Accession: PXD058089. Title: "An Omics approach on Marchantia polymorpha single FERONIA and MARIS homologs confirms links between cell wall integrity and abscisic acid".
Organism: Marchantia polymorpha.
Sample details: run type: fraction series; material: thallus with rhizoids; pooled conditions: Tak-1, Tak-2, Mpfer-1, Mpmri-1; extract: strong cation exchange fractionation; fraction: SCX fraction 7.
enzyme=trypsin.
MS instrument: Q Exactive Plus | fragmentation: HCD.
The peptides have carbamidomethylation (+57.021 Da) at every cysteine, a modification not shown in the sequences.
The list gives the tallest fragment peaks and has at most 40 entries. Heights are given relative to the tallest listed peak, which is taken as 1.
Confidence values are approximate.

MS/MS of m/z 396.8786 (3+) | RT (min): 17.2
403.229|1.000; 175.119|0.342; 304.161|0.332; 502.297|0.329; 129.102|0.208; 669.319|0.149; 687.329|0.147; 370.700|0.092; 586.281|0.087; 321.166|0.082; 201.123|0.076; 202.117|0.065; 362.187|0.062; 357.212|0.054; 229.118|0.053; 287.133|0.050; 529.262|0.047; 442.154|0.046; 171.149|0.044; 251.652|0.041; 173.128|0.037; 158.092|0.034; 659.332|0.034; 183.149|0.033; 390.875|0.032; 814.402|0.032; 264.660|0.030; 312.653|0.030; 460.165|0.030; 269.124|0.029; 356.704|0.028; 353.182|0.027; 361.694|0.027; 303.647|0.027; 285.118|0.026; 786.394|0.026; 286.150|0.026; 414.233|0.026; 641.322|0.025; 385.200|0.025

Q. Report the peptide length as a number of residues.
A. 11 residues.

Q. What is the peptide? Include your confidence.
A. KVEGDGTVVER
Confidence: 0.99
Competing matches: none

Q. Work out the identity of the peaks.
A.
175.12  y1
304.16  y2
403.23  y3
202.12  y3^2
502.30  y4
251.65  y4^2
357.21  b3
414.23  b4
529.26  b5
586.28  b6
687.33  b7
786.39  b8
158.09  y1-NH3
286.15  y2-H2O
287.13  y2-NH3
814.40  y8-H2O
669.32  b7-H2O
659.33  a7
390.88  p-H2O^3
173.13  internal TV-CO
201.12  internal TV
229.12  internal VE

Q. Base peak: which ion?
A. At m/z 403.229: y3, corresponding to the last 3 residues (VER), charge 1+.